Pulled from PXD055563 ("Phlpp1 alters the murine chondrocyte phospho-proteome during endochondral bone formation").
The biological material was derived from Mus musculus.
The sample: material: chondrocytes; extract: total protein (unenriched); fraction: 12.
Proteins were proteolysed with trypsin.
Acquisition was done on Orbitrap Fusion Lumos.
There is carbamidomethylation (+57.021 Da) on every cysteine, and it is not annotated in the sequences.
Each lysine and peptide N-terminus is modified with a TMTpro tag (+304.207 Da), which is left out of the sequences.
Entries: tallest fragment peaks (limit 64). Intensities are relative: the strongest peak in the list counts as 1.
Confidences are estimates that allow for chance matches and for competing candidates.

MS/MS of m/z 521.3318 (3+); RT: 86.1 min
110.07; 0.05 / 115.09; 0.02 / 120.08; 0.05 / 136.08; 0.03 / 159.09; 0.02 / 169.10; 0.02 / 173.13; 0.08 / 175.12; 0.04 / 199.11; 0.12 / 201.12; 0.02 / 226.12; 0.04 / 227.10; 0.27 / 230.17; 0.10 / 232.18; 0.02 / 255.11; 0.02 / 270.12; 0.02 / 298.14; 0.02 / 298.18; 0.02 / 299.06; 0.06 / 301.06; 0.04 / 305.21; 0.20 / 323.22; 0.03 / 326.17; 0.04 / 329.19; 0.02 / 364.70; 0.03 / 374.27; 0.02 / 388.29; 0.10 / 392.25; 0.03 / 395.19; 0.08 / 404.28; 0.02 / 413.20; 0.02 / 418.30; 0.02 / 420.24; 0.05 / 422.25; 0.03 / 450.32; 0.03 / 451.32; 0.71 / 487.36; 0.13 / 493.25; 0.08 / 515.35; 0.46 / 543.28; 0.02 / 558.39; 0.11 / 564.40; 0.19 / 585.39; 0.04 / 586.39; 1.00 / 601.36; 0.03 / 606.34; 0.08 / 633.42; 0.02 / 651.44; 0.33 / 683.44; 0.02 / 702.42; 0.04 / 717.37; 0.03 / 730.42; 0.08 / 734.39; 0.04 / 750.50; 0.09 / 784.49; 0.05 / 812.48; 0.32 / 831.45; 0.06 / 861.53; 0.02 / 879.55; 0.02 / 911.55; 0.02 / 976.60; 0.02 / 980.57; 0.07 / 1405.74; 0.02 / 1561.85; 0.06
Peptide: PLAPEVSIK 99%
Chemical formula: C60[13C]14H126N12[15N]4O19; Calculated monoisotopic mass: 1560.9736 Da; Order not fixed by the main ion series: P1-L2
What each peak is: 169.10 int AP; 173.13 int SI-CO; 199.11 int PE-CO; 201.12 int SI; 227.10 int PE; 298.14 int APE; 305.21 intact tag; 326.17 int PEV; 374.27 a1; 413.20 int PEVS; 451.32 y1; 487.36 a2; 515.35 b2; 558.39 a3; 564.40 y2; 586.39 b3; 633.42 y3-H2O; 651.44 y3; 683.44 b4; 750.50 y4; 784.49 a5; 812.48 b5; 861.53 y5-H2O; 879.55 y5; 911.55 b6; 976.60 y6; 980.57 b7-H2O